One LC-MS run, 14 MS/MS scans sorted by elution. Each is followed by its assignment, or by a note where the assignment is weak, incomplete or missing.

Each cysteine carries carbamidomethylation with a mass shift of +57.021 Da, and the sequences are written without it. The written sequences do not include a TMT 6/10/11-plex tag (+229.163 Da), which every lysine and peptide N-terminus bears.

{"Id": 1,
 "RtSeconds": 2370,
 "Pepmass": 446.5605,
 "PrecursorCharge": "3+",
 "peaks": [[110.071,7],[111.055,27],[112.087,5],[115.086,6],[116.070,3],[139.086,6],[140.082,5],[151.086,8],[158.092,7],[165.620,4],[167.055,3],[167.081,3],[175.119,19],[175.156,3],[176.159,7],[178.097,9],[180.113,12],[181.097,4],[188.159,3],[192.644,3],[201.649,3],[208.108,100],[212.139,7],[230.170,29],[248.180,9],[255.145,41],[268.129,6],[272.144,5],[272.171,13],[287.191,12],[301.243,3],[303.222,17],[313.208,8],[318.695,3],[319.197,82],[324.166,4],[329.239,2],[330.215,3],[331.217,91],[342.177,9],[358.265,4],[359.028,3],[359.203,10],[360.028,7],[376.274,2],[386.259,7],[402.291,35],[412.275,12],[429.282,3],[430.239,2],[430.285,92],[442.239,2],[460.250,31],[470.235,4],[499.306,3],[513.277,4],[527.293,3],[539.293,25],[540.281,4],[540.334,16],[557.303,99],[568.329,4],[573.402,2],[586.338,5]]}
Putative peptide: TVSS(+79.97)PPTSPR
Assignment confidence: 0.85
Alternatives: TVS(+79.97)SPPTSPR, 0.10
These differ only in where the modification sits.
Mods: phosphorylation on S4
Error: +0.4 ppm
Order not fixed by the main ion series: S3-P5
Fragment ions under the best match: 175.12 y1, 272.17 y2, 359.20 y3, 460.25 y4, 557.30 y5, 331.22 b1, 430.29 b2, 158.09 y1-NH3, 255.15 y2-NH3, 342.18 y3-NH3, 442.24 y4-H2O, 539.29 y5-H2O, 540.28 y5-NH3, 412.28 b2-H2O, 499.31 b3-H2O, 586.34 b4-H3PO4, 303.22 a1, 402.29 a2, 112.09 imm. R-NH3, 230.17 whole tag

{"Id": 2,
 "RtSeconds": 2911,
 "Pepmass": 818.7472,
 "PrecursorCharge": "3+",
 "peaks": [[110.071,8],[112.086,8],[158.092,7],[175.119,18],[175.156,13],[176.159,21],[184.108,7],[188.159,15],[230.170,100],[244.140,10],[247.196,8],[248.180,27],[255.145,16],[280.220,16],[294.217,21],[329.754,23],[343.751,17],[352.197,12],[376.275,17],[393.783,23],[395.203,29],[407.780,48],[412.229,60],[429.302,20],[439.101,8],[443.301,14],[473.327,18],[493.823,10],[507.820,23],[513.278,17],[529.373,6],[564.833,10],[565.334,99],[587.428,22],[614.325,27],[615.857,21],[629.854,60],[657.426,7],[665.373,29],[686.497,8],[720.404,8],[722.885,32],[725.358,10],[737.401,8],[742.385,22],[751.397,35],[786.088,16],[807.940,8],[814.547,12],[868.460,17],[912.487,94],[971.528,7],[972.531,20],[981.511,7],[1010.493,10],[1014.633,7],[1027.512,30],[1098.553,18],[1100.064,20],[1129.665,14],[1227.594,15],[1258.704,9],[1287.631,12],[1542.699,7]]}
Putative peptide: KVQAEDEAN(+0.98)GLQTTPAS(+79.97)R
Assignment confidence: 0.90
Mods: deamidation on N9 and phosphorylation on S17
Error: -0.3 ppm
Order not fixed by the main ion series: Q12-S17
Fragment ions: 175.12 y1, 587.43 b1, 294.22 b1++, 686.50 b2, 343.75 b2++, 814.55 b3, 407.78 b3++, 443.30 b4++, 1014.63 b5, 507.82 b5++, 1129.67 b6, 565.33 b6++, 1258.70 b7, 629.85 b7++, 665.37 b8++, 722.89 b9++, 751.40 b10++, 807.94 b11++, 158.09 y1-NH3, 244.14 y2-H3PO4, 412.23 y4-H3PO4, 513.28 y5-H3PO4, 614.33 y6-H3PO4, 742.39 y7-H3PO4, 912.49 y9-H3PO4, 1027.51 y10-H3PO4, 1098.55 y11-H3PO4, 1227.59 y12-H3PO4, 1542.70 y15-H3PO4, 786.09 precursor-H3PO4+++, 112.09 imm. R-NH3, 230.17 whole tag

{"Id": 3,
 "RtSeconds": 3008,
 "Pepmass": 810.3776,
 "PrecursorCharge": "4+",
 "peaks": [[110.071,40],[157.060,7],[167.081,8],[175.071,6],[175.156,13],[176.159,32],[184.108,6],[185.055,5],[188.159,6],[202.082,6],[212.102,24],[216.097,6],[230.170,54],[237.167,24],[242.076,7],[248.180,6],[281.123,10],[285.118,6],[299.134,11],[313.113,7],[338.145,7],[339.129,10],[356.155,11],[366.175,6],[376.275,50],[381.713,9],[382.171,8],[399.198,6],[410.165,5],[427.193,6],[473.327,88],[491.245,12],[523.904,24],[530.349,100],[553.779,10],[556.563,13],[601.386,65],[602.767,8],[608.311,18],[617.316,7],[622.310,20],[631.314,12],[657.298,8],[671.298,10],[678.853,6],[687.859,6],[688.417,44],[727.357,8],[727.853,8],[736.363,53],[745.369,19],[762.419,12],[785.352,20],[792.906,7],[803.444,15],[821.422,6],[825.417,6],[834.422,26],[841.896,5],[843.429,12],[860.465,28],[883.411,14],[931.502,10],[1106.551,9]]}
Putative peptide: S(+79.97)RS(+79.97)HTSEGAHLDITPNSGAAGN(+0.98)SAGPK
Assignment confidence: 0.90
Mods: phosphorylation on S1, phosphorylation on S3 and deamidation on N22
Error: -1.4 ppm
Order not fixed by the main ion series: S1-D12, I13-A19
Fragment ions: 376.28 y1, 473.33 y2, 237.17 y2++, 530.35 y3, 601.39 y4, 688.42 y5, 803.44 y6, 860.47 y7, 931.50 y8, 556.56 b12+++, 622.31 y12-NH3++, 602.77 b9-H3PO4++, 671.30 b10-H3PO4++, 785.35 b12-H3PO4++, 841.90 b13-H3PO4++, 184.11 internal-PN-CO, 202.08 internal-NS, 212.10 internal-PN, 216.10 internal-SGA, 281.12 internal-PNS-H2O, 299.13 internal-PNS, 356.16 internal-PNSG, 366.18 internal-HLD, 427.19 internal-PNSGA, 110.07 imm. H, 230.17 whole tag

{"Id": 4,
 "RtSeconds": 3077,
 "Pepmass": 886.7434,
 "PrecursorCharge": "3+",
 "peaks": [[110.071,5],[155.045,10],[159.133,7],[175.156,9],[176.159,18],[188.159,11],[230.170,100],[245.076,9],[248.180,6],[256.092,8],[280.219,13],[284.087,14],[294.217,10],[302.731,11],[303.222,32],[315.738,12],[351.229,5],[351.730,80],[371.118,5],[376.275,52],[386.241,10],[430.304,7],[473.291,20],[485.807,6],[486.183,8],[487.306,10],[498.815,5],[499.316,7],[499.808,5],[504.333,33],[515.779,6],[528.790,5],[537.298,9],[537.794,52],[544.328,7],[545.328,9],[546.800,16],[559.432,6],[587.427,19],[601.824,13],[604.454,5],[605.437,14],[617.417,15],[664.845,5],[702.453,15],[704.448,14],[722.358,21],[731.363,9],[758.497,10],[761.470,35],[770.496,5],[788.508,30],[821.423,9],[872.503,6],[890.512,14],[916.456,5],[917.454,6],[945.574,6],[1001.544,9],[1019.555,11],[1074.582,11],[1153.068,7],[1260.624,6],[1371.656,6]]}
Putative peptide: KNSST(+79.97)DQGS(+79.97)DEEGSLQK with an M+1 precursor
Assignment confidence: 0.40
Alternatives: KNSS(+79.97)TDQGS(+79.97)DEEGSLQK with an M+1 precursor, 0.30; KN(+0.98)SS(+79.97)T(+79.97)DQGSDEEGSLQK, 0.15; KNS(+79.97)STDQGS(+79.97)DEEGSLQK with an M+1 precursor, 0.10
Fragment ions under the best match: 376.28 y1, 504.33 y2, 617.42 y3, 704.45 y4, 761.47 y5, 890.51 y6, 1019.56 y7, 587.43 b1, 294.22 b1++, 788.51 b3, 487.31 y2-NH3, 872.50 y6-H2O, 1001.54 y7-H2O, 1260.62 y10-H3PO4, 770.50 b3-H2O, 386.24 b3-NH3++, 537.30 b6-H3PO4++, 559.43 a1, 230.17 whole tag, 537.79 b6-H3PO4++ iso1

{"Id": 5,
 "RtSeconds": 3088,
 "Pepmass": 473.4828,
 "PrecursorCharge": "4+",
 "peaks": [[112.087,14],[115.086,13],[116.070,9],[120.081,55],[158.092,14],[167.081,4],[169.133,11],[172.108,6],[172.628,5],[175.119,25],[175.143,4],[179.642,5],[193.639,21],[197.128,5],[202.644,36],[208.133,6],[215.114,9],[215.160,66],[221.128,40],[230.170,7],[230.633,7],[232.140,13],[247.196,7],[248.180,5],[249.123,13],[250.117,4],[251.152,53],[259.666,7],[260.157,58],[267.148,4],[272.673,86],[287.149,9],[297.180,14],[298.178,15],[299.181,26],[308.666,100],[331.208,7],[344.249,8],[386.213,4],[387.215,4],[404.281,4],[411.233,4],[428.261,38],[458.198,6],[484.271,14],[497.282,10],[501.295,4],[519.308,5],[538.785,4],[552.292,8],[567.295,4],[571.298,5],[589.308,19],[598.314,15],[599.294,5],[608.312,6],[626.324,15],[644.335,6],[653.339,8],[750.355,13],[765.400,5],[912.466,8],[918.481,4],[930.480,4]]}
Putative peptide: RDN(+0.98)T(+79.97)FFRESPVGR
Assignment confidence: 0.85
Alternatives: another sequence or form, 0.15
Mods: deamidation on N3 and phosphorylation on T4
Error: +1.7 ppm
Order not fixed by the main ion series: T4-R7, E8-S9
Fragment ions: 175.12 y1, 232.14 y2, 331.21 y3, 428.26 y4, 644.34 y6, 193.64 b1++, 501.30 b2, 251.15 b2++, 308.67 b3++, 158.09 y1-NH3, 215.11 y2-NH3, 411.23 y4-NH3, 497.28 y5-H2O, 626.32 y6-H2O, 930.48 y8-NH3, 538.79 y9-H2O++, 589.31 y10-H3PO4++, 484.27 b2-NH3, 598.31 b3-H2O, 599.29 b3-NH3, 169.13 internal-PV-CO, 197.13 internal-PV, 112.09 imm. R-NH3, 120.08 imm. F, 230.17 whole tag

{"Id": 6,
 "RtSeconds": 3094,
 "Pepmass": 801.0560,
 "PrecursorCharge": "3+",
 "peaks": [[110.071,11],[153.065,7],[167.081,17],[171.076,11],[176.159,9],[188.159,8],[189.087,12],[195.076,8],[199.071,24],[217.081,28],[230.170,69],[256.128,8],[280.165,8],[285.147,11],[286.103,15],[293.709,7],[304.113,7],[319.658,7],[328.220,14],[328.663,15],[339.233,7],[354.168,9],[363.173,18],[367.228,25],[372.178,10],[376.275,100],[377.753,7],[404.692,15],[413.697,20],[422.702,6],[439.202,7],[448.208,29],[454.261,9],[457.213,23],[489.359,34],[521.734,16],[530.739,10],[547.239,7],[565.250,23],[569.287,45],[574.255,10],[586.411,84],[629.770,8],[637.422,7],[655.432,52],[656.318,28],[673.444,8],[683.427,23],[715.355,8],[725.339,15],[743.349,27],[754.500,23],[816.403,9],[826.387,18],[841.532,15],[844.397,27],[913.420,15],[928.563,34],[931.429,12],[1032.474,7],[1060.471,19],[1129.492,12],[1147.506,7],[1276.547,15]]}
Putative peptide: HSDSSTSESEVSSVS(+79.97)PLK
Assignment confidence: 0.98
Mods: phosphorylation on S15
Error: -0.1 ppm
Peptide ends: one end was not made by the enzyme
Order not fixed by the main ion series: V11-S15
Fragment ions: 376.28 y1, 489.36 y2, 586.41 y3, 293.71 y3++, 367.23 b1, 454.26 b2, 569.29 b3, 285.15 b3++, 656.32 b4, 328.66 b4++, 743.35 b5, 372.18 b5++, 844.40 b6, 422.70 b6++, 931.43 b7, 1060.47 b8, 530.74 b8++, 1147.51 b9, 574.26 b9++, 1276.55 b10, 655.43 y4-H3PO4, 328.22 y4-H3PO4++, 754.50 y5-H3PO4, 377.75 y5-H3PO4++, 841.53 y6-H3PO4, 928.56 y7-H3PO4, 319.66 b4-H2O++, 725.34 b5-H2O, 363.17 b5-H2O++, 826.39 b6-H2O, 413.70 b6-H2O++, 913.42 b7-H2O, 457.21 b7-H2O++, 521.73 b8-H2O++, 1129.49 b9-H2O, 565.25 b9-H2O++, 629.77 b10-H2O++, 339.23 a1, 715.36 a5, 816.40 a6, 1032.47 a8, 171.08 internal-ST-H2O, 189.09 internal-ST, 199.07 internal-SE-H2O, 217.08 internal-SE, 286.10 internal-SES-H2O, 304.11 internal-SES, 110.07 imm. H, 230.17 whole tag

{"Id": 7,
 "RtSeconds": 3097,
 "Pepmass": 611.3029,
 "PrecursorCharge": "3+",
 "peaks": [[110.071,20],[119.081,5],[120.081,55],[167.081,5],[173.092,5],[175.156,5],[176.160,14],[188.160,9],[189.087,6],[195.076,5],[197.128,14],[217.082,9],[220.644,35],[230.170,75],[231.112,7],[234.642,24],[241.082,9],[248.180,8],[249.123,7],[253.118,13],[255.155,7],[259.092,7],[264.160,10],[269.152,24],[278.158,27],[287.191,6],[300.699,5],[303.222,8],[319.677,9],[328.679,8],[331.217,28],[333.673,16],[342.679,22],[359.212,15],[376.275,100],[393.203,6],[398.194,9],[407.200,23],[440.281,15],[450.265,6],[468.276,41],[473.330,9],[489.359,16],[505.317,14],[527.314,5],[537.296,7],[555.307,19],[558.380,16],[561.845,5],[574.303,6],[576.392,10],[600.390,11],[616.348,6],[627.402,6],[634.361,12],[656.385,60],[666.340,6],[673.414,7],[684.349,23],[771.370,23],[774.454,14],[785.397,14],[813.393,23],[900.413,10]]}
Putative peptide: THSEEFT(+79.97)N(+0.98)SLK
Assignment confidence: 0.75
Alternatives: THSEEFT(+79.97)NSLK with an M+1 precursor, 0.10; another sequence or form, 0.15
A deamidated peptide is hard to tell from a heavier isotope of the unmodified one.
Fragment ions under the best match: 376.28 y1, 489.36 y2, 576.39 y3, 331.22 b1, 468.28 b2, 234.64 b2++, 555.31 b3, 278.16 b3++, 684.35 b4, 342.68 b4++, 813.39 b5, 407.20 b5++, 558.38 y3-H2O, 673.41 y4-H2O, 774.45 y5-H3PO4, 450.27 b2-H2O, 537.30 b3-H2O, 269.15 b3-H2O++, 666.34 b4-H2O, 333.67 b4-H2O++, 398.19 b5-H2O++, 303.22 a1, 440.28 a2, 527.31 a3, 785.40 a5, 189.09 internal-SE-CO, 217.08 internal-SE, 241.08 internal-EE-H2O, 259.09 internal-EE, 110.07 imm. H, 120.08 imm. F, 230.17 whole tag

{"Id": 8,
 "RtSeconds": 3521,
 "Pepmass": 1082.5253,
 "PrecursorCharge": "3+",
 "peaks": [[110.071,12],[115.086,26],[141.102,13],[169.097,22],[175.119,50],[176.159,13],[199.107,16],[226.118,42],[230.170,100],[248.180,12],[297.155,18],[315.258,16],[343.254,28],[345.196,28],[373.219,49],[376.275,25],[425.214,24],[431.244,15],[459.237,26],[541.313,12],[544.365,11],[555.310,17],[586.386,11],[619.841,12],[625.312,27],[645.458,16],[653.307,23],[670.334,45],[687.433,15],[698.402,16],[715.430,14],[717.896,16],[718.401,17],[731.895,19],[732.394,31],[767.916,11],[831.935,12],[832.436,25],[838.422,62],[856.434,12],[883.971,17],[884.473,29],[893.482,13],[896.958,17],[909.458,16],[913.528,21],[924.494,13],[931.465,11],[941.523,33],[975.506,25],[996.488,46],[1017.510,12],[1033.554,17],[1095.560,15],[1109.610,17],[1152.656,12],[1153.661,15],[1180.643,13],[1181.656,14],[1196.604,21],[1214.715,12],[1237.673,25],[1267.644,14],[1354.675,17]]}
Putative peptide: ISREPEPAAGPQAEESATVSAPAPMS(+79.97)PTR with an M+2 precursor
Assignment confidence: 0.99
Mods: phosphorylation on S26
Order not fixed by the main ion series: S2-R3, P5-E6, P7-A8, P11-Q12, A13-E14, E15-S26, P27-T28
Fragment ions: 175.12 y1, 373.22 y3, 343.25 b1, 586.39 b3, 715.43 b4, 941.52 b6, 1109.61 b8, 555.31 b8++, 1180.64 b9, 1237.67 b10, 731.90 b12++, 831.94 b14++, 670.33 y6-H3PO4, 838.42 y8-H3PO4, 909.46 y9-H3PO4, 996.49 y10-H3PO4, 1095.56 y11-H3PO4, 1196.60 y12-H3PO4, 1267.64 y13-H3PO4, 1354.68 y14-H3PO4, 698.40 b4-NH3, 924.49 b6-NH3, 931.47 b16-NH3++, 1017.51 b18-NH3++, 315.26 a1, 687.43 a4, 913.53 a6, 1152.66 a9, 141.10 internal-PA-CO, 169.10 internal-PA, 199.11 internal-PT, 226.12 internal-PQ, 297.16 internal-PQA, 230.17 whole tag, 732.39 b12++ iso1, 832.44 b14++ iso1, 1153.66 a9 iso1, 1181.66 b9 iso1

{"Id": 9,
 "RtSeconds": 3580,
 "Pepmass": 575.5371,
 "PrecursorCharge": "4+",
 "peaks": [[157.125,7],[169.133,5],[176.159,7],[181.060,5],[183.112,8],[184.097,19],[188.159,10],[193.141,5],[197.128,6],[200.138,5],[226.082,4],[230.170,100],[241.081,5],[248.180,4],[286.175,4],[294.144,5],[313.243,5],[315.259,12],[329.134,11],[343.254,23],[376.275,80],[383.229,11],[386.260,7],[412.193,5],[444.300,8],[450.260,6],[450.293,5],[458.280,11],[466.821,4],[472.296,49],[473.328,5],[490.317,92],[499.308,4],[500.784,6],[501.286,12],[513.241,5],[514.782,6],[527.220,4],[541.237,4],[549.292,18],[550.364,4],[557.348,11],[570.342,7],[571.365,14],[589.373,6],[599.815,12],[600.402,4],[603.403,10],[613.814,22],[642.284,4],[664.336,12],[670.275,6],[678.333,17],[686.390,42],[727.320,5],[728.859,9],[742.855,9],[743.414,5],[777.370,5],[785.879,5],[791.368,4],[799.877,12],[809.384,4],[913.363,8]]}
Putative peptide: LEVN(+0.98)GRES(+79.97)EEENLNK
Assignment confidence: 0.90
Mods: deamidation on N4 and phosphorylation on S8
Error: +2.0 ppm
Order not fixed by the main ion series: S8-E10, E11-N12
Fragment ions: 376.28 y1, 490.32 y2, 603.40 y3, 343.25 b1, 472.30 b2, 571.37 b3, 686.39 b4, 743.41 b5, 450.26 b6++, 514.78 b7++, 727.32 b10++, 549.29 b8-H3PO4++, 613.81 b9-H3PO4++, 678.33 b10-H3PO4++, 742.86 b11-H3PO4++, 799.88 b12-H3PO4++, 315.26 a1, 444.30 a2, 230.17 whole tag

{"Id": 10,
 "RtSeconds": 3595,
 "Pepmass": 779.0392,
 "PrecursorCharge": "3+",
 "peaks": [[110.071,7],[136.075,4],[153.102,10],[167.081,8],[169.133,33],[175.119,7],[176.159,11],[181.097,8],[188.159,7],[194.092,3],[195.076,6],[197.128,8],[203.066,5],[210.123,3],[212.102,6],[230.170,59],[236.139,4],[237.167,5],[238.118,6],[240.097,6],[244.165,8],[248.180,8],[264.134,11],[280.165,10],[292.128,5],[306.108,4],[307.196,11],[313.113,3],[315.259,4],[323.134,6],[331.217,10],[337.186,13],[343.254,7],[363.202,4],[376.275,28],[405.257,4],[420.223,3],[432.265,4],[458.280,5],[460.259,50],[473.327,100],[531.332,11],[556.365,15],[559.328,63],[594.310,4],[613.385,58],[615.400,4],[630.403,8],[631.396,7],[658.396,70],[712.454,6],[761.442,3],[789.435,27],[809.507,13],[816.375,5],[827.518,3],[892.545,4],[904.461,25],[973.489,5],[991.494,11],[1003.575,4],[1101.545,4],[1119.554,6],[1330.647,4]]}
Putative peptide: TEVVMN(+0.98)SQQT(+79.97)PVGT(+79.97)PK
Assignment confidence: 0.90
Mods: deamidation on N6, phosphorylation on T10 and phosphorylation on T14
Error: -1.2 ppm
Order not fixed by the main ion series: Q9-T14
Fragment ions: 376.28 y1, 473.33 y2, 237.17 y2++, 331.22 b1, 460.26 b2, 559.33 b3, 658.40 b4, 789.44 b5, 904.46 b6, 991.49 b7, 1119.55 b8, 556.37 y3-H3PO4, 613.39 y4-H3PO4, 307.20 y4-H3PO4++, 712.45 y5-H3PO4, 809.51 y6-H3PO4, 405.26 y6-H3PO4++, 973.49 b7-H2O, 1101.55 b8-H2O, 1330.65 b10-H3PO4, 432.27 a2, 531.33 a3, 630.40 a4, 761.44 a5, 169.13 internal-PV-CO, 197.13 internal-PV, 203.07 internal-N(+0.98)S, 230.17 whole tag

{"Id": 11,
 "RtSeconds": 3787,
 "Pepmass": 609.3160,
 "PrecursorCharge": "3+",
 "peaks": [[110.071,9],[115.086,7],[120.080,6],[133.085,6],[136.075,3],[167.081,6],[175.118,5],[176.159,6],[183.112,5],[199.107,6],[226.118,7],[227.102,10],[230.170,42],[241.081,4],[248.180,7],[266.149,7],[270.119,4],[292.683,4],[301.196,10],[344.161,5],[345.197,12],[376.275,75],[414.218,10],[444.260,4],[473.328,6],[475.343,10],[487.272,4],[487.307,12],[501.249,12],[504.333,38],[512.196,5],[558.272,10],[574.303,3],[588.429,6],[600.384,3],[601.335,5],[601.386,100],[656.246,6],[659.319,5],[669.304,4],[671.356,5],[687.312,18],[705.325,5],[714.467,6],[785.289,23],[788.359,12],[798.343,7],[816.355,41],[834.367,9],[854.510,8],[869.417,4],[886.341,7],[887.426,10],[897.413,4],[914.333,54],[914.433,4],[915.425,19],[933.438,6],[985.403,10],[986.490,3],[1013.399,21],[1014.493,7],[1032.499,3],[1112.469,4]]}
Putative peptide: DS(+79.97)SGEEVVIPQK
Assignment confidence: 0.95
Mods: phosphorylation on S2
Error: -0.8 ppm
Peptide ends: one end was not made by the enzyme
Order not fixed by the main ion series: S3-G4
Fragment ions: 376.28 y1, 504.33 y2, 601.39 y3, 301.20 y3++, 714.47 y4, 345.20 b1, 512.20 b2, 656.25 b4, 785.29 b5, 914.33 b6, 1013.40 b7, 1112.47 b8, 487.31 y2-NH3, 292.68 y3-NH3++, 414.22 b2-H3PO4, 501.25 b3-H3PO4, 558.27 b4-H3PO4, 687.31 b5-H3PO4, 816.36 b6-H3PO4, 915.43 b7-H3PO4, 1014.49 b8-H3PO4, 886.34 a6, 985.40 a7, 226.12 internal-PQ, 230.17 whole tag

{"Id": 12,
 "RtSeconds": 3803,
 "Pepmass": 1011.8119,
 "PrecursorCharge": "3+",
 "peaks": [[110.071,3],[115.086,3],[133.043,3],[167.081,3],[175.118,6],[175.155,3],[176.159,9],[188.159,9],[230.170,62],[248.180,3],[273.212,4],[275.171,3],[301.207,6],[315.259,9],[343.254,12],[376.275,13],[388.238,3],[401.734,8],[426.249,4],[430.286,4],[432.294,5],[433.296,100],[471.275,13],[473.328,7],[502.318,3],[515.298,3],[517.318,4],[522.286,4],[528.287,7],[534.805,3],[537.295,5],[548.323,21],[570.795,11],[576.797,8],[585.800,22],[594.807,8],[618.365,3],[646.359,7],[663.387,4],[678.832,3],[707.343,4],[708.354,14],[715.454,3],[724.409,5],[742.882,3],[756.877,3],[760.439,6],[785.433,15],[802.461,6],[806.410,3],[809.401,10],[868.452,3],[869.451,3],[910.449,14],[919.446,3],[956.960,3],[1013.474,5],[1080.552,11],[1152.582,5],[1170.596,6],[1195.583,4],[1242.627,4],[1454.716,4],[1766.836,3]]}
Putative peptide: LSSERPSSDGEGVVENGIT(+79.97)TCN(+0.98)GK with an M+1 precursor
Assignment confidence: 0.90
Mods: phosphorylation on T19 and deamidation on N22
Order not fixed by the main ion series: P6-S8, G10-T19
Fragment ions: 376.28 y1, 433.30 y2, 548.32 y3, 708.35 y4, 809.40 y5, 343.25 b1, 430.29 b2, 517.32 b3, 646.36 b4, 802.46 b5, 401.73 b5++, 537.30 b8++, 594.81 b9++, 785.43 b5-NH3, 528.29 b8-H2O++, 1170.60 b9-H2O, 585.80 b9-H2O++, 678.83 b11-H2O++, 707.34 b12-H2O++, 756.88 b13-H2O++, 806.41 b14-H2O++, 956.96 b17-NH3++, 315.26 a1, 618.37 a4, 133.04 imm. C(cam), 230.17 whole tag

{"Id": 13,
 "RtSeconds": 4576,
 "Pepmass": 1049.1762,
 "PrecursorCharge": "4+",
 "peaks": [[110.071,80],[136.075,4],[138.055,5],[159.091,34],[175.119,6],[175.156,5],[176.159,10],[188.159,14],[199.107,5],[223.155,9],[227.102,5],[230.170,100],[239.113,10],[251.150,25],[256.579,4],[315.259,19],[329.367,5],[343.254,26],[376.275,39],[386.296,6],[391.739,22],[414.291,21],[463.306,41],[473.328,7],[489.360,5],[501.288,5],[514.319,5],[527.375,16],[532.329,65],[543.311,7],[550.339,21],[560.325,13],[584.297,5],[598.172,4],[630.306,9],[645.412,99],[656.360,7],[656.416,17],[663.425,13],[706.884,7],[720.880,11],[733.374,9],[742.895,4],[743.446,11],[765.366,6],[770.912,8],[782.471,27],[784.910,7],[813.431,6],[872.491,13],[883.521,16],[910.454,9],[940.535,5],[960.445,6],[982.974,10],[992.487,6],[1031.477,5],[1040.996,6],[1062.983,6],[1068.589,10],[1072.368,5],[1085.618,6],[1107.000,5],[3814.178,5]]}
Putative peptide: IALESEGRPEEQM(+15.99)ES(+79.97)DNCS(+79.97)GGDDDWTHLS(+79.97)SK
Assignment confidence: 0.98
Mods: oxidation on M13, phosphorylation on S15, phosphorylation on S19 and phosphorylation on S29
Error: +0.8 ppm
Order not fixed by the main ion series: G7-R8, P9-E10, M13-D24, W25-L28
Fragment ions: 376.28 y1, 463.31 y2, 630.31 y3, 584.30 y7++, 343.25 b1, 414.29 b2, 527.38 b3, 656.42 b4, 743.45 b5, 872.49 b6, 1085.62 b8, 543.31 b8++, 656.36 b10++, 720.88 b11++, 784.91 b12++, 223.16 y2-H2O++, 532.33 y3-H3PO4, 645.41 y4-H3PO4, 782.47 y5-H3PO4, 391.74 y5-H3PO4++, 883.52 y6-H3PO4, 1068.59 b8-NH3, 315.26 a1, 386.30 a2, 199.11 internal-PE-CO, 227.10 internal-PE, 239.11 internal-TH, 251.15 internal-HL, 110.07 imm. H, 159.09 imm. W, 230.17 whole tag

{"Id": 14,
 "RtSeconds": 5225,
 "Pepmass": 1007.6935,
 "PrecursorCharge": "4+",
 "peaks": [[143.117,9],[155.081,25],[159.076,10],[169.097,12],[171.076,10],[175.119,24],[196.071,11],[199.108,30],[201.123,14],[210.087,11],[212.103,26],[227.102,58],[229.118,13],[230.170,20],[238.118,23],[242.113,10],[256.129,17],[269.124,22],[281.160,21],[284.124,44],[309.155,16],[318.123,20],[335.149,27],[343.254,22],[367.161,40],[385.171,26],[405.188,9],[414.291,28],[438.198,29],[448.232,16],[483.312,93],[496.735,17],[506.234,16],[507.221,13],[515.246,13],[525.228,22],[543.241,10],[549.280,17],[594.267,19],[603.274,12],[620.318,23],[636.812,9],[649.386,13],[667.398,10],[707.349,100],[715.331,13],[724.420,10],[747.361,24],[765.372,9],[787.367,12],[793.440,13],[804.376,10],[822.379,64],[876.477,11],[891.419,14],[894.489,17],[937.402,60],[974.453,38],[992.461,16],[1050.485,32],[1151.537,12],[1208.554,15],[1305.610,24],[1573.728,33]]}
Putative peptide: LAS(+79.97)PSGS(+79.97)TSS(+79.97)GLEVVAPEGTSAPGGGPGTLDDSATICR
Assignment confidence: 0.30
Alternatives: LAS(+79.97)PSGS(+79.97)TS(+79.97)SGLEVVAPEGTSAPGGGPGTLDDSATICR, 0.30; LAS(+79.97)PSGS(+79.97)TSSGLEVVAPEGTS(+79.97)APGGGPGTLDDSATICR, 0.15; LAS(+79.97)PSGS(+79.97)TSSGLEVVAPEGT(+79.97)SAPGGGPGTLDDSATICR, 0.10
These differ only in where the modification sits.
Fragment ions under the best match: 175.12 y1, 335.15 y2, 448.23 y3, 549.28 y4, 620.32 y5, 707.35 y6, 822.38 y7, 937.40 y8, 1050.49 y9, 1151.54 y10, 1208.55 y11, 1305.61 y12, 1573.73 y16, 787.37 y16++, 343.25 b1, 414.29 b2, 765.37 b5, 318.12 y2-NH3, 483.31 b3-H3PO4, 667.40 b5-H3PO4, 747.36 b5-H2O, 724.42 b6-H3PO4, 891.42 b7-H3PO4, 992.46 b8-H3PO4, 155.08 internal-PG, 159.08 internal-GT, 169.10 internal-AP, 199.11 internal-PE-CO, 201.12 internal-EV-CO, 212.10 internal-PGG, 227.10 internal-PE, 229.12 internal-EV, 238.12 internal-SAP-H2O, 242.11 internal-PSG, 256.13 internal-SAP, 269.12 internal-PGGG, 284.12 internal-PEG, 385.17 internal-PEGT, 543.24 internal-PEGTSA, 230.17 whole tag

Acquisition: Sample from Homo sapiens. Sample conditions: strain: KKU-100; material: biliary tract cancer cells; extract: IMAC phosphopeptide enrichment. The proteins had been digested by trypsin. Recorded on Q Exactive.